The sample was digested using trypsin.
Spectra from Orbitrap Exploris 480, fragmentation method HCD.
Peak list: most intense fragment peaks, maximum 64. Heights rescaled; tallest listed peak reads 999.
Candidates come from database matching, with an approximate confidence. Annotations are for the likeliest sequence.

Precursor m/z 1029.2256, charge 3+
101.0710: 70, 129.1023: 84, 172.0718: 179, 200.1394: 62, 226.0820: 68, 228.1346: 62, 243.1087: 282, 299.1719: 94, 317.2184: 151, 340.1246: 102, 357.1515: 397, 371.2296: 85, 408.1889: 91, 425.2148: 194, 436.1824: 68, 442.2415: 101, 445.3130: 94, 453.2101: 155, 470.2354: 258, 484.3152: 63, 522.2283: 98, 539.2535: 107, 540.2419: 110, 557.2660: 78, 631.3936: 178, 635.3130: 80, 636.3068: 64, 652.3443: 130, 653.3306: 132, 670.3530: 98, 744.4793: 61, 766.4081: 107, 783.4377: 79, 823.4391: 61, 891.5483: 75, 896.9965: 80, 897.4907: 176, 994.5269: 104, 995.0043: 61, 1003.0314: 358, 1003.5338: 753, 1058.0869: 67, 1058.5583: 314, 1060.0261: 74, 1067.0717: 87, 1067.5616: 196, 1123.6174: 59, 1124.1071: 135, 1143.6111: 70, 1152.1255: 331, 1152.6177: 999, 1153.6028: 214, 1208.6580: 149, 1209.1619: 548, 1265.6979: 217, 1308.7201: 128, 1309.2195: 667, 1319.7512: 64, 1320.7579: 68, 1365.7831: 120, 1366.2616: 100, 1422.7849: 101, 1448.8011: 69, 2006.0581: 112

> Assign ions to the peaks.
1003.5338 y17 2+ M+1, 357.1515 b4, 1003.0314 y17 2+, 1152.1255 y20 2+, 1058.5583 y18-NH3 2+, 243.1087 b3, 470.2354 b5, 172.0718 b2, 631.3936 y5, 453.2101 b5-NH3, 317.2184 y3, 1208.6580 y21 2+, 653.3306 b7-NH3, 652.3443 b7-H2O, 1308.7201 y23 2+, 540.2419 b6-NH3, 539.2535 b6-H2O, 766.4081 b8-NH3, 994.5269 y17-NH3 2+, 340.1246 b4-NH3, 442.2415 a5, 670.3530 b7, 445.3130 y4, 299.1719 ANI internal, 1067.0717 y18 2+, 371.2296 SLLG internal, 129.1023 y1-H2O, 896.9965 y15 2+, 783.4377 b8, 557.2660 b6, 891.5483 y7, 101.0710 immonium Q, 1143.6111 y20-NH3 2+, 1448.8011 y11, 1320.7579 y10 M+1, 226.0820 b3-NH3, 1319.7512 y10, 228.1346 NI internal, 200.1394 NI-CO internal, 823.4391 b9-NH3, 744.4793 y6, 1123.6174 y19 2+

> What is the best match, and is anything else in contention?
NGANISLLGIQPDGSSIEWNKFIWKGLK - 99%